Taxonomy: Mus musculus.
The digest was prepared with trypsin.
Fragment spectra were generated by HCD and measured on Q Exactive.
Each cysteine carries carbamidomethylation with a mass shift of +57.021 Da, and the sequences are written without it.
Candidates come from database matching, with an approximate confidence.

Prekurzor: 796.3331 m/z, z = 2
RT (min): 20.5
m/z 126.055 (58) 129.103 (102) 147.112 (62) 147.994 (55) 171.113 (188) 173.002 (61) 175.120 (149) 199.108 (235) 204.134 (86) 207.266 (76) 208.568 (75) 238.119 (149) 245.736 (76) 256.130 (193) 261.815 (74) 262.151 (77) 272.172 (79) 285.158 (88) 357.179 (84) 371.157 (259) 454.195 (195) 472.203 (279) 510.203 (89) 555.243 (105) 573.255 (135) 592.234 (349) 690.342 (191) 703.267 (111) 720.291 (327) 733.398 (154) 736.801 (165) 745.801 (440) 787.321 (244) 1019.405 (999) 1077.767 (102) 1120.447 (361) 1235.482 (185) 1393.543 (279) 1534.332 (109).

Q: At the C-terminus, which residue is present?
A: R, that is, arginine.

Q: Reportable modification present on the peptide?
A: Nope.

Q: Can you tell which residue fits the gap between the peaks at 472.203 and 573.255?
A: A gap of 101.052 fits threonine (T), residue mass 101.048.

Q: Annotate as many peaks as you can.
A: 175.120: y1 | 592.234: y4 | 720.291: y5 | 1019.405: y8 | 510.203: y8++ | 1120.447: y9 | 1235.482: y10 | 1393.543: y12 | 745.801: y13++ | 199.108: b2 | 256.130: b3 | 357.179: b4 | 472.203: b5 | 573.255: b6 | 703.267: y5-NH3 | 736.801: y13-H2O++ | 238.119: b3-H2O | 454.195: b5-H2O | 555.243: b6-H2O | 171.113: a2 | 787.321: precursor-H2O++ | 371.157: int. PGTD

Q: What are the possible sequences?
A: {"TPGTDTPSDQPCCR": "near certain"}